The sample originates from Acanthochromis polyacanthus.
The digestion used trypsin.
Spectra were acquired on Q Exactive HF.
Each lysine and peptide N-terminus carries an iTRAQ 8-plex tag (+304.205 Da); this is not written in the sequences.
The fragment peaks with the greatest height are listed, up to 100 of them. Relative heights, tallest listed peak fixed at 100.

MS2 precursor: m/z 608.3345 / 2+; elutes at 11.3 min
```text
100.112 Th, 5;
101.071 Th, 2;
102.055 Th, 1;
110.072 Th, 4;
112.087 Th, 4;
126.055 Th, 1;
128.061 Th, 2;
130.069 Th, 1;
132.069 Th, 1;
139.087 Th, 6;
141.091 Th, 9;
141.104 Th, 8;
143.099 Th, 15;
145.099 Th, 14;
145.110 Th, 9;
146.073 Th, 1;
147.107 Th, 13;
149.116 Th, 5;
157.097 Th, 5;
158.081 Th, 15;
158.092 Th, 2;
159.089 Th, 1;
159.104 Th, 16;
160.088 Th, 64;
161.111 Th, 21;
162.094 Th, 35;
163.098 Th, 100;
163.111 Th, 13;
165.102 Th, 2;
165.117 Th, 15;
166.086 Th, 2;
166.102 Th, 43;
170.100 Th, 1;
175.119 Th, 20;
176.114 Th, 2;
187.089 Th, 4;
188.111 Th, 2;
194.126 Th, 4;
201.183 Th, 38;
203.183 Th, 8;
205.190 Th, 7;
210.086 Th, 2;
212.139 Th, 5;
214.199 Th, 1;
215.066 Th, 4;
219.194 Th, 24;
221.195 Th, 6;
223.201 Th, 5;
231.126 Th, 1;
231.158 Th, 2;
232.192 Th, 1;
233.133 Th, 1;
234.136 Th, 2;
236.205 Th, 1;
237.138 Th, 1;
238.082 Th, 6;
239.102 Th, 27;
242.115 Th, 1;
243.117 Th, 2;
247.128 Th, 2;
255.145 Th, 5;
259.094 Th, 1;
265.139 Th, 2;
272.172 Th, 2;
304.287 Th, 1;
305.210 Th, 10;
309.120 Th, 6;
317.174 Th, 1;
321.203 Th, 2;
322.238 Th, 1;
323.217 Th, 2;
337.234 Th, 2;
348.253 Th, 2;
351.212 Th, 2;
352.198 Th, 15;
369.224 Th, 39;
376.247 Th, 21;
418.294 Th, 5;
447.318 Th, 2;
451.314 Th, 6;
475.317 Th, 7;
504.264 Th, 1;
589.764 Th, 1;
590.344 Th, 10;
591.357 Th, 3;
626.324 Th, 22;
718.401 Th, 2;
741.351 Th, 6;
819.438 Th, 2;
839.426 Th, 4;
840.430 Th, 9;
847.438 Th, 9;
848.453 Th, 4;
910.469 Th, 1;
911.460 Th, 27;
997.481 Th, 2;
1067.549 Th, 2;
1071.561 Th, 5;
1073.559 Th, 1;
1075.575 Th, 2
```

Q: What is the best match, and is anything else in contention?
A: AVDAGEPPR
Chance of being right: 0.99

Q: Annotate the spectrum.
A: y1 (175.119), y2 (272.172), y3 (369.224), y6 (626.324), y7 (741.351), b1 (376.247), b2 (475.317), b3 (590.344), b5 (718.401), b6 (847.438), y1-NH3 (158.092), y2-NH3 (255.145), y3-H2O (351.212), y3-NH3 (352.198), a1 (348.253), a2 (447.318), imm E (102.055), imm R-NH3 (112.087), intact tag (305.210)

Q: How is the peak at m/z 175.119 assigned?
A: The peak at m/z 175.119 belongs to y1, i.e. the last residue (R), charge 1+.

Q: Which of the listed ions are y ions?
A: y1, y2, y3, y6 and y7.

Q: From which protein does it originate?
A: Protocadherin 1b (A0A3Q1EU27), residues 678 to 686; it is shared, with other genes numbering 1.

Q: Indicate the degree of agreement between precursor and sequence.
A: theoretical_mz=608.3354; error=-1.4 ppm.